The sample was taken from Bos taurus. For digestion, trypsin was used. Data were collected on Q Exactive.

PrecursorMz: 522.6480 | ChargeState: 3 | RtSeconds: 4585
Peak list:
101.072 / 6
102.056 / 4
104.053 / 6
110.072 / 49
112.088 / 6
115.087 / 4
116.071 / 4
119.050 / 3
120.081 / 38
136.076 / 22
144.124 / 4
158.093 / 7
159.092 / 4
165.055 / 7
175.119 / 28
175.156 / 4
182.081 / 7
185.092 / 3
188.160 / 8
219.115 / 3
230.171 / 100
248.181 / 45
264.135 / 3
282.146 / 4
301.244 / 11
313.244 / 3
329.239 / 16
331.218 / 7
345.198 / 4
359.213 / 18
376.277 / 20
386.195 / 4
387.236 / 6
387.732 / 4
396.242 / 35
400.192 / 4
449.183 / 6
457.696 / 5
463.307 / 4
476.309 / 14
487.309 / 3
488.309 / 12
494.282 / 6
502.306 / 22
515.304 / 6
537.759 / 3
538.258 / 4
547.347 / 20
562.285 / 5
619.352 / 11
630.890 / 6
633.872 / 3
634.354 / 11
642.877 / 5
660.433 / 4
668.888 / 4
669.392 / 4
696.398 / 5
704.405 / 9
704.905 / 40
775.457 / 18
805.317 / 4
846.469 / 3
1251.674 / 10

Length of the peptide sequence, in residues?
Residue count: 9.

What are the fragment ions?
175.119 y1 +R
396.242 y4 2+ +QK[+229.1629]M
619.352 y8 2+
329.239 b1 +[+229.1629]-V
476.309 b2 +F
547.347 b3 +A
660.433 b4 +L
775.457 b5 +D
630.890 b7 2+ +QK[+229.1629]
158.093 y1-NH3
387.732 y4-NH3 2+
301.244 a1
101.072 imm. Q
104.053 imm. M
112.088 imm. R-NH3
120.081 imm. F
230.171 cleaved tag

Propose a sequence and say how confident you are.
[+229.1629]-VFALDQK[+229.1629]MR
ID confidence: 99%

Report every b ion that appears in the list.
b1, b2, b3, b4, b5 and b7.

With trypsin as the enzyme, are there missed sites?
Yes, 1; the enzyme did not cut after K7.

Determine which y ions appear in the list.
y1, y4 and y8.

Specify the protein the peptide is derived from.
Complement C4 (C4, P01030), residues 159 to 167 (other genes whose proteins hold it: 1).